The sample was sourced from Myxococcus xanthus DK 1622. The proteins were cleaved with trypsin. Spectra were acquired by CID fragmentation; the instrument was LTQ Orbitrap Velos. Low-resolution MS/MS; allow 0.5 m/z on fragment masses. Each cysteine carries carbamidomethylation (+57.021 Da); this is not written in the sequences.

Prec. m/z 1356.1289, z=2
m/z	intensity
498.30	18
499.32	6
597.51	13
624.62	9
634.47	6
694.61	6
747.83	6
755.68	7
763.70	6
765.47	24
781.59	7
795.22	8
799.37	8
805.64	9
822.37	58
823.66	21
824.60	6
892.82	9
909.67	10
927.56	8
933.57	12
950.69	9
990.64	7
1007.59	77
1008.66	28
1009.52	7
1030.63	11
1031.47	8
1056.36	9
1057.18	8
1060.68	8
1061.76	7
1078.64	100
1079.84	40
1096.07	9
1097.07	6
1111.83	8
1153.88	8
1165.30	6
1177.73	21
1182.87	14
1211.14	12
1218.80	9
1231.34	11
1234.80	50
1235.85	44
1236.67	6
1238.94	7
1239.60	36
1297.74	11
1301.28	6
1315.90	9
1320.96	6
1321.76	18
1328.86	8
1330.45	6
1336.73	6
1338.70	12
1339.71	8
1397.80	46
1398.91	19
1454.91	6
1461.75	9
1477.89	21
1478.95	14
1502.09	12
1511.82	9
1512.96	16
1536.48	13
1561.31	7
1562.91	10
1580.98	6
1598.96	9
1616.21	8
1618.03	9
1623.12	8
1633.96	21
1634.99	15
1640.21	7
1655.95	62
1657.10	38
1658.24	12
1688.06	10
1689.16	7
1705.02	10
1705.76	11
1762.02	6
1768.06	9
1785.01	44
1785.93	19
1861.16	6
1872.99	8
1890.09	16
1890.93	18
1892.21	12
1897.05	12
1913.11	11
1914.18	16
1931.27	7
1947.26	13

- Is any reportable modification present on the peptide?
  No, there is none to report.

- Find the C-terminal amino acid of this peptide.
  R = arginine.

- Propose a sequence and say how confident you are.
  AYGGGVFFQEGSNYGVAGQGPAVHDAR (0.99)

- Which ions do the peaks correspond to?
  498.30 y4, 499.32 y4 iso1, 597.51 y5, 634.47 b7-H2O, 765.47 y7, 781.59 b8-H2O, 799.37 b8, 822.37 y8, 909.67 b9-H2O, 927.56 b9, 933.57 y9-NH3, 950.69 y9, 990.64 y10-NH3, 1007.59 y10, 1008.66 y10 iso1, 1030.63 y20 2+, 1056.36 b10, 1060.68 y11-H2O, 1078.64 y11, 1153.88 y22 2+, 1177.73 y12, 1234.80 y13, 1235.85 y13 iso1, 1297.74 b13-NH3, 1320.96 y26 2+, 1397.80 y14, 1398.91 y14 iso1, 1477.89 b14, 1478.95 b14 iso1, 1511.82 y15, 1580.98 y16-H2O, 1598.96 y16, 1633.96 b16, 1634.99 b16 iso1, 1655.95 y17, 1657.10 y17 iso1, 1705.02 b17, 1762.02 b18, 1785.01 y18, 1785.93 y18 iso1, 1872.99 b19-NH3, 1890.09 b19, 1890.93 b19 iso1, 1913.11 y19, 1914.18 y19 iso1

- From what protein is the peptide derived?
  TonB-dependent transporter Oar (oar, P38370), residues 559 to 585.

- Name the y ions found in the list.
  y4, y5, y7, y8, y9, y10, y11, y12, y13, y14, y15, y16, y17, y18, y19, y20, y22 and y26.